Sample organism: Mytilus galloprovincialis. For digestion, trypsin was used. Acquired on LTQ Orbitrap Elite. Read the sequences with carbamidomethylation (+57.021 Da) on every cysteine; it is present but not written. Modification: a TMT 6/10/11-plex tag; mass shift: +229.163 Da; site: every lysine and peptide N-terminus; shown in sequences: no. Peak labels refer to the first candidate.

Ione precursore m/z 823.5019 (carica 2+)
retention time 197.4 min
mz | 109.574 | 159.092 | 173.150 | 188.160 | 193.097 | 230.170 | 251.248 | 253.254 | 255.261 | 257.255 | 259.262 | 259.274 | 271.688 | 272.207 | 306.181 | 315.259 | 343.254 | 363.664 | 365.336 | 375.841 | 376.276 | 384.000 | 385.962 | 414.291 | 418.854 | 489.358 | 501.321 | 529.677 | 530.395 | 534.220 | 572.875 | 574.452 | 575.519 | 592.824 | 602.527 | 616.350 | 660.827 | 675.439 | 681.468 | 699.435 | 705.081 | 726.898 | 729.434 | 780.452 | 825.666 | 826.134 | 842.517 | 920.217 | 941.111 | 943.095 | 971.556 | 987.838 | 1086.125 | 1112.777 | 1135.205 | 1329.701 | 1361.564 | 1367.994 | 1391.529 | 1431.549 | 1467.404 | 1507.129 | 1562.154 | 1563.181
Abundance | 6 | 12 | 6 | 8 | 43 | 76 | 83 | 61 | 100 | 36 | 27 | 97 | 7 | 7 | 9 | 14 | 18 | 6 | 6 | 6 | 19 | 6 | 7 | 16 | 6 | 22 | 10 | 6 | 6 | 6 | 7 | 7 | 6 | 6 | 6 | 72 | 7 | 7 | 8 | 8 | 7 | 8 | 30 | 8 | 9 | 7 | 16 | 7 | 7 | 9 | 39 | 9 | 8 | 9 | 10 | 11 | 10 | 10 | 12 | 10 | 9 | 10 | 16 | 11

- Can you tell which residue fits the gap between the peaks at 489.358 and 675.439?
  gap=186.081; residue=tryptophan (W); residue mass=186.079

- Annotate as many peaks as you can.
  376.28 y1, 489.36 y2, 675.44 y3, 343.25 b1, 414.29 b2, 501.32 b3, 616.35 b4, 729.43 b5, 842.52 b6, 971.56 b7, 315.26 a1, 159.09 Imm-W, 230.17 cleaved tag

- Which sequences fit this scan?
  LASDLLEWIK, firm, 99%

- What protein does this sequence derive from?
  Actinin alpha (MGAL_10B074205, A0A8B6H3U1), residues 92 to 101.

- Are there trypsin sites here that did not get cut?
  No missed sites.

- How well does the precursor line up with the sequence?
  The calculated m/z equals 823.5001; accordingly, the error equals +2.2 ppm.